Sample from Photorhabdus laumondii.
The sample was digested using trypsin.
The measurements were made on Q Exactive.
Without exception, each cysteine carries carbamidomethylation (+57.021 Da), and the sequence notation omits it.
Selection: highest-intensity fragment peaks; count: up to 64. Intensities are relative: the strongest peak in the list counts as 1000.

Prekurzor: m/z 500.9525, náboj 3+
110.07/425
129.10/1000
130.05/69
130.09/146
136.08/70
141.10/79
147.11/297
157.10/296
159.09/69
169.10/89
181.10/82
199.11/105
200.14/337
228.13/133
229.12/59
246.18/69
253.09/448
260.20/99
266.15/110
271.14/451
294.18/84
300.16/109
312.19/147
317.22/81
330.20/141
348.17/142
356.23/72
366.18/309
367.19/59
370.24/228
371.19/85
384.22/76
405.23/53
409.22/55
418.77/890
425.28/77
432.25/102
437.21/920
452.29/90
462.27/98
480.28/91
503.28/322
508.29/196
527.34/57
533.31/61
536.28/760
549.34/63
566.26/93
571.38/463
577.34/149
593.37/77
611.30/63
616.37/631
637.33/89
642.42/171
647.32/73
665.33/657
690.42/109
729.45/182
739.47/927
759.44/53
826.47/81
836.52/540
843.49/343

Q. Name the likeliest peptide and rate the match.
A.
  HDLAVEPPAPTILK | 99%

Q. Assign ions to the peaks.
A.
imm(H)	110.07
y1-H2O	129.10
y1-NH3	130.09
internal-PA-CO	141.10
y1	147.11
internal-PA	169.10
internal-PT-H2O	181.10
internal-PT	199.11
internal-DL	229.12
b2	253.09
y2	260.20
internal-PPA	266.15
internal-PTI-H2O	294.18
internal-DLA	300.16
internal-PTI	312.19
b3-H2O	348.17
b3	366.18
internal-PAPT	367.19
y7 2+	370.24
a4	409.22
y8 2+	418.77
internal-PTIL	425.28
b4	437.21
internal-PAPTI	480.28
a5	508.29
b5	536.28
y5	571.38
internal-PPAPTI	577.34
internal-PAPTIL	593.37
y12-NH3 2+	616.37
a6	637.33
y6	642.42
b6-H2O	647.32
b6	665.33
y7	739.47
y8	836.52
Further peaks fit a co-eluting peptide: GVNILADAVK [z=2] - b2 157.10, y2 246.18, b3 271.14, y3 317.22, b4 384.22, y4 432.25, y5 503.28, y7 729.45, y8 843.49